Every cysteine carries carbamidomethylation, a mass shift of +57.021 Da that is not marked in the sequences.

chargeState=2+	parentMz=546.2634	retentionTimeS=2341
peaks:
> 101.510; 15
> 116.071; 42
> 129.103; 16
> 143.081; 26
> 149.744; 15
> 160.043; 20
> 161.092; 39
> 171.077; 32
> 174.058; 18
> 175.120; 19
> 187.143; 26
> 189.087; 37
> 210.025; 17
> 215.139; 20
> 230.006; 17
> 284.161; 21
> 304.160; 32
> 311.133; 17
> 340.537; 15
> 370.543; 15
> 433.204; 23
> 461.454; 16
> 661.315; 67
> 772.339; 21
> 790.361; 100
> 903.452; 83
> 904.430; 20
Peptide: STLEDLEER
ID confidence: firm, 99%
Modified residues: none
Share of listed intensity explained: 66%
Measured neutral mass: 1090.512 Da
Identified fragments:
161.09  a2
171.08  b2-H2O
175.12  y1
187.14  TL-CO internal
189.09  b2
215.14  TL internal
284.16  b3-H2O
304.16  y2
433.20  y3
661.32  y5
772.34  y6-H2O
790.36  y6
903.45  y7

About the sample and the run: Digestion protease: trypsin. MS2 spectra: HCD, acquired on Q Exactive.